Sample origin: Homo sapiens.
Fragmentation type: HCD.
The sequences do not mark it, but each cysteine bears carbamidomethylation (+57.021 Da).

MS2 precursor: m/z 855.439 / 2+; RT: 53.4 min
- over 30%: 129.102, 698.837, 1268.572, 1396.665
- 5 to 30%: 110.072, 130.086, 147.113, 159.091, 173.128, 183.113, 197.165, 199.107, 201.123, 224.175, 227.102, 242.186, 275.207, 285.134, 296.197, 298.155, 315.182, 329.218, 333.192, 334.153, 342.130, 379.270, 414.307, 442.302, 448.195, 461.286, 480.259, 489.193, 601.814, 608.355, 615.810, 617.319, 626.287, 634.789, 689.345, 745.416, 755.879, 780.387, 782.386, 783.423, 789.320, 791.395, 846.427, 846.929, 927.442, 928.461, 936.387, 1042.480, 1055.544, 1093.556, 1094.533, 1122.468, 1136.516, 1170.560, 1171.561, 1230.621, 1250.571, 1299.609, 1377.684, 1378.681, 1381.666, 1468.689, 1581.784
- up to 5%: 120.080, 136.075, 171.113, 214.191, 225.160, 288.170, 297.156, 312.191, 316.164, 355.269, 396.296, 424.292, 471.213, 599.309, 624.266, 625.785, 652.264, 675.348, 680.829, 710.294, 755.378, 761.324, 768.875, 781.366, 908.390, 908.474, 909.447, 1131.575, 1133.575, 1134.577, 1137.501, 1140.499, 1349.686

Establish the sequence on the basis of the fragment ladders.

Neutral precursor mass: 1708.863 Da, from m/z 855.439 at charge 2+.

The y ladder begins at 19.018 (water plus a proton) and is read from the C-terminus:
y1 147.113: +128.095 = K
y2 333.192: +186.079 = W
y3 480.259: +147.067 = F
y4 617.319: +137.060 = H
y5 780.387: +163.068 = Y
y7 1042.480: +262.093 = a gap that fits D + F, or M + M (order open)
y9 1268.572: +226.092 = a gap that fits E + P (order open)
y10 1381.666: +113.094 = L/I
y11 1468.689: +87.023 = S
y12 1581.784: +113.095 = L/I
Intact peptide (MH+) less the final y ion: 128.09 = K

b series, reading in from the N-terminus, initial value a proton (1.007):
b2 242.186: +241.179 = a gap that fits K + L/I (order open)
b3 329.218: +87.032 = S
b4 442.302: +113.084 = L/I
b 783.423: +341.121 = an unresolved gap
b 1093.556: +310.133 = a gap that fits F + Y (order open)
b 1230.621: +137.065 = H
b 1377.684: +147.063 = F
Gap from the last b ion to MH+ - H2O: 314.18 = a gap that fits K + W (order open)

Given the precursor mass, the b ion at 783.423 and the y ion at 1042.480 break bonds that are 115.03 apart: D
Given the precursor mass, the b ion at 783.423 and the y ion at 780.387 break bonds that are 147.07 apart: F

These singly charged ions give only part of the sequence: KLSL[gap 226.092]DFYHFWK. I and L are not distinguished.

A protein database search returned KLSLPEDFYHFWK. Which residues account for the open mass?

226.092 Da is PE, whose residues add up to 226.095.
Its calculated mass is 1708.861 Da, and the precursor gives 1708.863.

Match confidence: 99%
Matched peaks: 147.113: y1, 333.192: y2, 480.259: y3, 617.319: y4, 780.387: y5, 1042.480: y7, 1268.572: y9, 634.789: y9++, 1381.666: y10, 1468.689: y11, 1581.784: y12, 791.395: y12++, 242.186: b2, 329.218: b3, 442.302: b4, 783.423: b7, 1093.556: b9, 1230.621: b10, 615.810: b10++, 1377.684: b11, 689.345: b11++, 782.386: b12++, 129.102: y1-H2O, 130.086: y1-NH3, 315.182: y2-H2O, 316.164: y2-NH3, 599.309: y4-H2O, 1250.571: y9-H2O, 625.785: y9-H2O++, 224.175: b2-H2O, 225.160: b2-NH3, 312.191: b3-NH3, 424.292: b4-H2O, 680.829: b11-NH3++, 214.191: a2, 414.307: a4, 1349.686: a11, 846.427: prec-H2O++, 846.929: prec-NH3++, 173.128: int. LS-CO, 183.113: int. LS-H2O, 199.107: int. PE-CO, 201.123: int. LS, 227.102: int. PE, 285.134: int. HF, 334.153: int. FW, 342.130: int. PED, 448.195: int. FYH, 471.213: int. HFW, 652.264: int. PEDFY, 789.320: int. PEDFYH, 110.072: Imm-H, 120.080: Imm-F, 136.075: Imm-Y, 159.091: Imm-W, 626.287: y9-H2O++ isotope, 1378.681: b11 isotope